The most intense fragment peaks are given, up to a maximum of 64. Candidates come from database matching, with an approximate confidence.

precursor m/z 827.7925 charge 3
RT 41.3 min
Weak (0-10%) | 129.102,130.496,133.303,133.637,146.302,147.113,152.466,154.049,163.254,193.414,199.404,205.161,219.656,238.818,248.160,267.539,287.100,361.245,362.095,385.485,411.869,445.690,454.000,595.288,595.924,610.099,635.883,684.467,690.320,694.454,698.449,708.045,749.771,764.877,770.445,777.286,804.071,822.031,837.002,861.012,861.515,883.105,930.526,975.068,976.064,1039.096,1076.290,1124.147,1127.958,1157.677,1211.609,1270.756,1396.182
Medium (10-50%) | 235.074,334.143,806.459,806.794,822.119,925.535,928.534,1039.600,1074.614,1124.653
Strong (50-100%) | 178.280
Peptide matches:
#1 SM[Oxidation]VAQVEHTIVITKDEPIILTK, 99%
Modifications: oxidation on M2
Elemental formula: C110H189N27O35S
Calculated mass: 2480.3560 Da
Mass error: -0.1 ppm
Intensity explained: 46%
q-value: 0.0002
From protein: Methionine aminopeptidase 2 (mapB, O34484)
Organism: Bacillus subtilis
Residues the ladder does not order: S1-M2, H8-V11, T13-K14, D15-E16, P17-I19
Peaks accounted for:
129.10	y1-H2O+
147.11	y1+
235.07	b2+
248.16	y2+
334.14	b3+
361.25	y3+
635.88	y11++
684.47	y6+
749.77	y20+++
806.46	precursor-CH4SO+++
806.79	precursor-CH4SO+++ M+1
822.12	precursor-NH3+++
861.01	y15++
861.52	y15++ M+1
925.54	y16++
928.53	y8+
975.07	y17++
1039.10	y18++
1039.60	y9-NH3+
1074.61	y19++
1124.15	y20++
1157.68	y10+
1211.61	b11+
1270.76	y11+

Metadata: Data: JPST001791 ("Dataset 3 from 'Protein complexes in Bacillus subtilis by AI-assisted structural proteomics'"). Biological source: Bacillus subtilis subsp. subtilis str. 168. Cells crosslinked in suspension with DSSO, lysed; soluble proteome fractionated by protein SEC into pools; tryptic digestion; crosslinked peptides enriched by SCX and separated by peptide SEC; Orbitrap Fusion Lumos or Q Exactive HF LC-MS/MS. Conditions of this sample: strain: 168; material: cells, soluble proteome; treatment: in-cell crosslinking with DSSO; extract: crosslinked peptides enriched by cation exchange and size exclusion chromatography. Protease for the digest: trypsin. Acquisition instrument: Orbitrap Fusion Lumos.